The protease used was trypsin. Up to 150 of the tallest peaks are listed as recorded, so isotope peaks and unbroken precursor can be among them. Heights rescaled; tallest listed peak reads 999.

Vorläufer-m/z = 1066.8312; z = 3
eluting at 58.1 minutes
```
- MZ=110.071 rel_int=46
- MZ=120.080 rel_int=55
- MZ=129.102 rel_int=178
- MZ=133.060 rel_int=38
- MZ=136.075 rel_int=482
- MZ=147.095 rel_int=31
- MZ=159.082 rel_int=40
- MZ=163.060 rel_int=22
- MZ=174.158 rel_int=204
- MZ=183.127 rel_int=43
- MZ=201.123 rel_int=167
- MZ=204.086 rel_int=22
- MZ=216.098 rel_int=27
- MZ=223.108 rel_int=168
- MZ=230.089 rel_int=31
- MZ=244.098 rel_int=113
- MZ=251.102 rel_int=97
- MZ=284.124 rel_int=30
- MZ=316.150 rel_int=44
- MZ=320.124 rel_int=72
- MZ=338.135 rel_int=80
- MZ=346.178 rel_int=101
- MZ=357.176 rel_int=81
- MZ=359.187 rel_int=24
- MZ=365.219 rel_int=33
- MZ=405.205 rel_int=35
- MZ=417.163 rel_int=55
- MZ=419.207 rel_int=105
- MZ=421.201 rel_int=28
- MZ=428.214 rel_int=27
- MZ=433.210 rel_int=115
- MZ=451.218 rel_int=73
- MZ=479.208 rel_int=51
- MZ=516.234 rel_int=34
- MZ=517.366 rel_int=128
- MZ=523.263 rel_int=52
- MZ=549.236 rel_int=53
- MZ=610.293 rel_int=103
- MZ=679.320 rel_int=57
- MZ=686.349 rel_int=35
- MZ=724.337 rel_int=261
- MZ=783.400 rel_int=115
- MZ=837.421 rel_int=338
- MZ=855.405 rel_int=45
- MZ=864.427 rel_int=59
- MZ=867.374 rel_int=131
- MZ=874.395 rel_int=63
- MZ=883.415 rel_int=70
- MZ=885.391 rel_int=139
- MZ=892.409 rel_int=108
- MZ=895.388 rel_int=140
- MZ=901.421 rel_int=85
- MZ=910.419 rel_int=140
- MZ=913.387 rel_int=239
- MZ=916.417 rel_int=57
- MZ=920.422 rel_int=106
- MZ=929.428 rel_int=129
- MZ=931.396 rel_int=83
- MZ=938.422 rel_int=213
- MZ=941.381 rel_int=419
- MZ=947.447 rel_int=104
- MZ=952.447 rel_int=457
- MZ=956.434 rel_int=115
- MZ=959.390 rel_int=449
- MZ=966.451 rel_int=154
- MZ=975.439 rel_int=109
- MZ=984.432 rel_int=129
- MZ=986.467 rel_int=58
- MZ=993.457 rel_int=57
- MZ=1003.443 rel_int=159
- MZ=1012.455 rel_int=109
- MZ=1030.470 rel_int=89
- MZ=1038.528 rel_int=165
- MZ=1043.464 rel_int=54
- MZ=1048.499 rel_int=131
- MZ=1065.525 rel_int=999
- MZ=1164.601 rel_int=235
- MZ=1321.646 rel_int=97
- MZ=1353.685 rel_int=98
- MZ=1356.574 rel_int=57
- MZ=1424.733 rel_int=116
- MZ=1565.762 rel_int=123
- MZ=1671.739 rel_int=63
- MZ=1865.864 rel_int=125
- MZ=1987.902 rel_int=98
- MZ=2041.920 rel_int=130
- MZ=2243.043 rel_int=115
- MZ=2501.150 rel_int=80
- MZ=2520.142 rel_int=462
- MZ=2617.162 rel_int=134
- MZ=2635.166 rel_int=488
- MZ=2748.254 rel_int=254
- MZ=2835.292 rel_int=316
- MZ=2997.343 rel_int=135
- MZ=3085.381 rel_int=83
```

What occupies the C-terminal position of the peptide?
R, arginine.

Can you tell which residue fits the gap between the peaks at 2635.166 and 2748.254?
The spacing of 113.088 matches leucine or isoleucine (L/I), whose residue mass is 113.084.

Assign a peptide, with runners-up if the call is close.
* ISYSLDGGYTFEHYTDNAVLDINSSNFR (high, 99%)

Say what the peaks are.
523.26 y(4) | 610.29 y(5) | 724.34 y(6) | 837.42 y(7) | 952.45 y(8) | 1164.60 y(10) | 1565.76 y(14) | 1865.86 y(16) | 2243.04 y(19) | 2520.14 y(22) | 2635.17 y(23) | 2748.25 y(24) | 2835.29 y(25) | 3085.38 y(27) | 201.12 b(2) | 451.22 b(4) | 956.43 b(9) | 1048.50 y(9)-17 | 2617.16 y(23)-18 | 346.18 b(3)-18 | 433.21 b(4)-18 | 938.42 b(9)-18 | 223.11 int(SY-28) | 251.10 int(SY) | 316.15 int(SLD) | 320.12 int(SYS-18) | 338.14 int(SYS) | 110.07 immonium H | 120.08 immonium F | 136.08 immonium Y

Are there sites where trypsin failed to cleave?
Zero missed sites.

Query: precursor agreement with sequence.
Calculated m/z 1066.8265 implies an error of +4.4 ppm.

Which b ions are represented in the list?
b2, b4 and b9.

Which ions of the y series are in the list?
y4, y5, y6, y7, y8, y10, y14, y16, y19, y22, y23, y24, y25 and y27.